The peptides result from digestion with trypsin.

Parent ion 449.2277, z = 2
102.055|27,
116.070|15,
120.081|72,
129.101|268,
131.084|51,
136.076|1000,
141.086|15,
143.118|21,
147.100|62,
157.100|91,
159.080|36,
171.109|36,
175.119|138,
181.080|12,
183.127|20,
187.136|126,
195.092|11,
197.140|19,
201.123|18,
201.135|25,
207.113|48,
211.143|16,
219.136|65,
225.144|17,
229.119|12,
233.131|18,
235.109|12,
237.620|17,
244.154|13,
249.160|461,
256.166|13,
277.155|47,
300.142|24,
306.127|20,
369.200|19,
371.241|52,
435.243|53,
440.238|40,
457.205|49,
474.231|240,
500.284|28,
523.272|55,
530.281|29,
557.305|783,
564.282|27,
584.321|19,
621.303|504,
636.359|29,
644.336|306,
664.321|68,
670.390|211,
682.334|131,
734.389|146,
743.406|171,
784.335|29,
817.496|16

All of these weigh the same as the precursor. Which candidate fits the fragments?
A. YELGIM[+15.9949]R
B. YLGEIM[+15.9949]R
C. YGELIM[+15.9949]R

Select B (YLGEIM[+15.9949]R). Series b and y, matched ions: 3 for A, 6 for B and 3 for C.

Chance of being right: 0.99
Matched peaks: immonium E 102.055, immonium Y 136.076, y1 175.119, a2 249.160, b2 277.155, y3-CH4SO 371.241, y3 435.243, y4-CH4SO 500.284, y5-CH4SO 557.305, y4 564.282, y5 621.303, y6-CH4SO 670.390, y6 734.389